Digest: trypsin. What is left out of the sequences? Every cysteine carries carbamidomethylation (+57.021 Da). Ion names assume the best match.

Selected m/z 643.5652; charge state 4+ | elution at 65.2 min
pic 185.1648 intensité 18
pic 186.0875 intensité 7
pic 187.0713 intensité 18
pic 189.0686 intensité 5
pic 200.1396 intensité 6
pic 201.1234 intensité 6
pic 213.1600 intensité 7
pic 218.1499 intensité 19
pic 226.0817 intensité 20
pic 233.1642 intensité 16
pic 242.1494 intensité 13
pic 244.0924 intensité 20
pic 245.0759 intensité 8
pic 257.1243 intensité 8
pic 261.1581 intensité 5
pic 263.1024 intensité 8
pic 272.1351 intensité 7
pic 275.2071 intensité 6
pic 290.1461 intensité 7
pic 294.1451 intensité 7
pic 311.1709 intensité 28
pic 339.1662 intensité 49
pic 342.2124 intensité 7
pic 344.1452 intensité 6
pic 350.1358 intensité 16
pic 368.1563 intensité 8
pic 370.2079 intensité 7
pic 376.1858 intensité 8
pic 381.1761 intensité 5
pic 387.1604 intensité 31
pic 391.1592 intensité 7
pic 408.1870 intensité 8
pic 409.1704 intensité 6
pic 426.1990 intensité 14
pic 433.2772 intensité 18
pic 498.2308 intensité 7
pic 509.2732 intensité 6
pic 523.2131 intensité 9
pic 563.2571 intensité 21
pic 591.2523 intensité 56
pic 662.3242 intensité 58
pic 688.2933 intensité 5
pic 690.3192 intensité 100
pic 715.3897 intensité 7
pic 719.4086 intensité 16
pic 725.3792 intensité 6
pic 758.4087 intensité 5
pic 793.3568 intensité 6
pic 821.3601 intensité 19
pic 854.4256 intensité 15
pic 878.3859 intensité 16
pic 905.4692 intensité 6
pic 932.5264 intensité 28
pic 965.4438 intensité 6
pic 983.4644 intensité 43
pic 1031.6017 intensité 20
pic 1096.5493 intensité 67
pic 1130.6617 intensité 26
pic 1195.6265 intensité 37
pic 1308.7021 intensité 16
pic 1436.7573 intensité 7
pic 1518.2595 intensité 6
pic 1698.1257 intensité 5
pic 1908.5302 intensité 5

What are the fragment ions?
{"275.2071": "y2 +KK", "433.2772": "y4 +SA", "725.3792": "y6 +YE", "854.4256": "y7 +E", "983.4644": "y8 +E", "1096.5493": "y9 +L", "1195.6265": "y10 +V", "1308.7021": "y11 +L", "1436.7573": "y13 +GA", "272.1351": "b2 +DR", "387.1604": "b3 +N[Deamidated]", "591.2523": "b5 +GF", "690.3192": "b6 +V", "821.3601": "b7 +M", "878.3859": "b8 +G", "965.4438": "y8-H2O", "563.2571": "a5", "662.3242": "a6", "185.1648": "int. LV-CO", "186.0875": "int. GAG", "187.0713": "int. GE", "189.0686": "int. MG", "200.1396": "int. AK", "213.1600": "int. LV", "226.0817": "int. GEG-H2O", "242.1494": "int. GAL", "244.0924": "int. GEG", "257.1243": "int. GAGA"}

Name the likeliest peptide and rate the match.
DRN[Deamidated]GFVMGEGAGALVLEEYESAKK (confidence 0.98)

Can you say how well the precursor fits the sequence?
The calculated m/z equals 643.5653; accordingly, the error equals -0.2 ppm.